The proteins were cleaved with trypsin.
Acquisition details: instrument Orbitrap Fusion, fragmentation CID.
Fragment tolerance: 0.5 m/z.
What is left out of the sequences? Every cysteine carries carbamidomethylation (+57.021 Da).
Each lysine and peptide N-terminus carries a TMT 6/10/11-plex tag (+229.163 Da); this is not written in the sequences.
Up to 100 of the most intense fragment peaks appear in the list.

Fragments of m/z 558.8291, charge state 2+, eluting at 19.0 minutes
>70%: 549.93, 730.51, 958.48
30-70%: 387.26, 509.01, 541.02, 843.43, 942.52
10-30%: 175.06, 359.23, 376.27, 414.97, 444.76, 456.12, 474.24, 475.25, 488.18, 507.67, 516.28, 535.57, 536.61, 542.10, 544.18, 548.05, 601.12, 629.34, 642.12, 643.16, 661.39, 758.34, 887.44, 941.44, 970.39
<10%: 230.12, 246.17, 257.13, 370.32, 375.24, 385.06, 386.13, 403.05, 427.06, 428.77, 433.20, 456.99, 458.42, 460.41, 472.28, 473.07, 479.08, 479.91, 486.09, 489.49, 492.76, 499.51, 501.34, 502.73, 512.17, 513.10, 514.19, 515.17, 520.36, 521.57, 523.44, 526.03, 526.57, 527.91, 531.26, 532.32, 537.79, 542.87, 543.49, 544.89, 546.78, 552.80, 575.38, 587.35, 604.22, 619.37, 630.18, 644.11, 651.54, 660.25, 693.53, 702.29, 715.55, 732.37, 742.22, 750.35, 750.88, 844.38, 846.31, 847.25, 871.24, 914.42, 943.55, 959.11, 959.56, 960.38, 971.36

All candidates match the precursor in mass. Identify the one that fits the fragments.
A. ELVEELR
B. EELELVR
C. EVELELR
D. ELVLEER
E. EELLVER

Choice B (EELELVR). The counts of b and y ions that match are 6 for A, 11 for B, 6 for C, 7 for D and 9 for E.

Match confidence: very high, 98%
Annotation:
- y1+, 175.06
- y3+, 387.26
- y4+, 516.28
- y5+, 629.34
- y6+, 758.34
- b1+, 359.23
- b2+, 488.18
- b4+, 730.51
- b5+, 843.43
- b6+, 942.52
- y2-NH3+, 257.13
- precursor-H2O++, 549.93
- y5+ isotope, 630.18
- b5+ isotope, 844.38
- b6+ isotope, 943.55